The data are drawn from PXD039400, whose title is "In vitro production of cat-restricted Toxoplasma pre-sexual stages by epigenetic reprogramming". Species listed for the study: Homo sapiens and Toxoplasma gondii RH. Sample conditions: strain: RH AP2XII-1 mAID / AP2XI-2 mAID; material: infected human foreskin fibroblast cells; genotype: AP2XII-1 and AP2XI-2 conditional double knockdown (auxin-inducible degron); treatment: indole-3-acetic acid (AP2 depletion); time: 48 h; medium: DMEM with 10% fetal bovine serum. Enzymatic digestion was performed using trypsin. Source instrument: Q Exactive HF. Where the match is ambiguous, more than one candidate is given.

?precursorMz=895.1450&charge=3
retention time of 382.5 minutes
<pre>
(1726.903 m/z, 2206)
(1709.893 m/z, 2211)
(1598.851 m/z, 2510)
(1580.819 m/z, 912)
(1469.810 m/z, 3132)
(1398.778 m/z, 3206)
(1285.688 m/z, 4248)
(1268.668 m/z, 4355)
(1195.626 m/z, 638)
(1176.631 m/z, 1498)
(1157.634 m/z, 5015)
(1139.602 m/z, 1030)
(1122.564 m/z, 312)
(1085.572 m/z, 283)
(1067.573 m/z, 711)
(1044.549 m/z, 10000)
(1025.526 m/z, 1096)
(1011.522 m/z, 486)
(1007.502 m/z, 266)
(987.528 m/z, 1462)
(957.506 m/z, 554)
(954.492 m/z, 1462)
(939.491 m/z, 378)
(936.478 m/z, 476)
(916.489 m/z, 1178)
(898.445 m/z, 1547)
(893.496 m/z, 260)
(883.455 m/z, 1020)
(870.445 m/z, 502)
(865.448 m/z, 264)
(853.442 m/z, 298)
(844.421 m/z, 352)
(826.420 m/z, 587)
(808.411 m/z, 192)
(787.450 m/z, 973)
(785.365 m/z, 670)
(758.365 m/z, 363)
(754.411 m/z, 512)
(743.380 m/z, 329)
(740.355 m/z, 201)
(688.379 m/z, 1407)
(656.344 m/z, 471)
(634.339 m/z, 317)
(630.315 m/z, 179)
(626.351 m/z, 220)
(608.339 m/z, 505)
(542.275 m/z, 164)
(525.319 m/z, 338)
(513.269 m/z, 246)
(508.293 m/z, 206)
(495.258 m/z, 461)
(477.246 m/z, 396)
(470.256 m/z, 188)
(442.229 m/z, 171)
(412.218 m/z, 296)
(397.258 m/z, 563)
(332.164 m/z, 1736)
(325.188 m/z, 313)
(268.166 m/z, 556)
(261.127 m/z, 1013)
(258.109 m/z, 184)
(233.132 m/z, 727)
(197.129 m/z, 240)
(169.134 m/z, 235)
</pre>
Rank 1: M(+15.99)IAPVGASTIQEAIQIGAEVYQHLK
Reliability: confident, 99%
Next best: none found
PTMs: oxidation on M1
Formula: C119H195N31O37S
Calculated monoisotopic mass: 2682.4051 Da
Source protein: Enolase 2 (ENO2, Q9BPL7)
Position in protein: 176-200
Observed mass: 2682.413 Da
Fragment matches:
m/z 197.129: b2-CH4SO
m/z 233.132: a2
m/z 258.109: int(QE)
m/z 261.127: b2
m/z 268.166: b3-CH4SO
m/z 325.188: int(APVG)
m/z 332.164: b3
m/z 397.258: y3
m/z 412.218: int(PVGAS)
m/z 442.229: int(IQEA)
m/z 508.293: y4-NH3
m/z 513.269: int(PVGAST)
m/z 525.319: y4
m/z 542.275: int(YQHL)
m/z 634.339: y11-H2O 2+
m/z 656.344: b7
m/z 688.379: y5
m/z 743.380: b8
m/z 787.450: y6
m/z 826.420: b9-H2O
m/z 844.421: b9
m/z 916.489: y7
m/z 939.491: b10-H2O
m/z 957.506: b10
m/z 987.528: y8
m/z 1044.549: y9
m/z 1067.573: b11-H2O
m/z 1085.572: b11
m/z 1157.634: y10
m/z 1176.631: y22 2+
m/z 1285.688: y11
m/z 1398.778: y12
m/z 1469.810: y13
m/z 1580.819: y14-H2O
m/z 1598.851: y14
m/z 1709.893: y15-NH3
m/z 1726.903: y15